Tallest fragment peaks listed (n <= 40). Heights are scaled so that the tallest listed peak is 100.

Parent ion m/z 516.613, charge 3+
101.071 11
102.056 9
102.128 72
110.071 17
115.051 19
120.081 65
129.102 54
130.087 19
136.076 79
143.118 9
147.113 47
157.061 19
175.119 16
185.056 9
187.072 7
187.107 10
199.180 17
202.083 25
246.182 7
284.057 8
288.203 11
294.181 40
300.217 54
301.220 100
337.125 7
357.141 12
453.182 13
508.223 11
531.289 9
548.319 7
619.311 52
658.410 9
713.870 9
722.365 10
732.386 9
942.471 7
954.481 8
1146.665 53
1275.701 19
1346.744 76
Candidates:
  SNAEIREINQVFK: probable
PTMs: none
Calculated mass: 1546.8104 Da
Explained intensity: 46%
Protein: Annexin (anxa11a, B8A4V2)
Location: 324-336
Organism: Danio rerio
Observed mass: 1546.817 Da
Residues whose order the peaks leave open: S1-N2, I5-V11
Annotation:
y(1)+: 147.113
y(2)+: 294.181
y(9)+: 1146.665
y(10)+: 1275.701
y(11)+: 1346.744
b(2)+: 202.083
y(1)-H2O+: 129.102
y(1)-NH3+: 130.087
b(2)-NH3+: 185.056
b(11)-NH3++: 619.311
immonium Q: 101.071
immonium E: 102.056
immonium F: 120.081

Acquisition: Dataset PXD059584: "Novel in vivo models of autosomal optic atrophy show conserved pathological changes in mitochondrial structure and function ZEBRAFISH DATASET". organism=Danio rerio. Recorded for this sample: material: larval heads. Protease: trypsin. For these measurements the instrument was Q Exactive. Processing: isotope clusters collapsed and converted to charge 1; other peaks left as measured.